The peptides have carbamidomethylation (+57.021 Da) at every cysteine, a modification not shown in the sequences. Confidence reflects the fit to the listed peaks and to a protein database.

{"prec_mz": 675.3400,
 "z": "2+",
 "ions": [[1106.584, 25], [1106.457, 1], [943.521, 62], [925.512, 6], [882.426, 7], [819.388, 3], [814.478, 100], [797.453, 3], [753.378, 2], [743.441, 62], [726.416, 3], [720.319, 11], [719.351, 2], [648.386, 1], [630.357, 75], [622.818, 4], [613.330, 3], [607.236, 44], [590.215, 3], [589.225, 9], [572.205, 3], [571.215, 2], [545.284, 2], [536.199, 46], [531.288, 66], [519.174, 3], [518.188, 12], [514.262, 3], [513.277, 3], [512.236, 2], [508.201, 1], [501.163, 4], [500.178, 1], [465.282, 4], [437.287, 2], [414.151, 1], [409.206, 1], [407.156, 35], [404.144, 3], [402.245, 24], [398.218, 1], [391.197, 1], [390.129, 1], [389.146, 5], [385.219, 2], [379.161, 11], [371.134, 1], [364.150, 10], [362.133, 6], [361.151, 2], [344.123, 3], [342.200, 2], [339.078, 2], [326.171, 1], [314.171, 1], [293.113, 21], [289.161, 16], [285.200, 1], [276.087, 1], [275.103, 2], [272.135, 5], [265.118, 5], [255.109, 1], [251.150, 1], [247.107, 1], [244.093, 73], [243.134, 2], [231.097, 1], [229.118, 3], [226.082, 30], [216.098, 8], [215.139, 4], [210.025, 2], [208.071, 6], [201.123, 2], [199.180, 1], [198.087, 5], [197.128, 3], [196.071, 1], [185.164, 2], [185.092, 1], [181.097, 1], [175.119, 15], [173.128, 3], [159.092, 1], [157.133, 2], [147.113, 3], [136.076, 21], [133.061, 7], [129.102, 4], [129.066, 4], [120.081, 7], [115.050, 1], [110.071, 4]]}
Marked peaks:
  814.48 y7
  630.36 y5
  244.09 b2
  531.29 y4
  943.52 y8
  743.44 y6
  536.20 b4
  607.24 b5
  407.16 b3
  226.08 b2-H2O
  1106.58 y9
  402.25 y3
  293.11 int. YE
  136.08 immonium Y
  289.16 y2
  175.12 y1
  518.19 b4-H2O
  379.16 a3
  720.32 b6
  364.15 int. YEA
  589.23 b5-H2O
  216.10 a2
  925.51 y8-H2O
  389.15 b3-H2O
  272.14 y2-NH3
  265.12 int. YE-CO
  215.14 int. EI-CO
  613.33 y5-NH3
  797.45 y7-NH3
  726.42 y6-NH3
  229.12 int. VE
  519.17 b4-NH3
  590.22 b5-NH3
  514.26 y4-NH3
  513.28 y4-H2O
  819.39 b7
  385.22 y3-NH3
  201.12 int. VE-CO
  243.13 int. EI
  275.10 int. YE-H2O
  545.28 y9-NH3 2+
  342.20 int. LVE
  314.17 int. EAL
  508.20 a4
  390.13 b3-NH3
Candidates, best first:
1) (fo)-SQYEALVEINR - likely, 70%
2) S(fo)QYEALVEINR - unlikely, 20%
Same sequence; the site is what is uncertain.
From protein: Keratin, type I cuticular Ha4 (KRT34, O76011)

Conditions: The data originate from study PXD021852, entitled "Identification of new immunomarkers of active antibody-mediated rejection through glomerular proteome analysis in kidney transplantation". The sample derives from Homo sapiens. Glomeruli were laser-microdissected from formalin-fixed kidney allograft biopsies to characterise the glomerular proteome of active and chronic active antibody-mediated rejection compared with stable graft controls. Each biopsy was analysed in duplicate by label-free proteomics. The protein sample was treated with trypsin for digestion. Measurements were performed with Orbitrap Fusion Lumos as the instrument.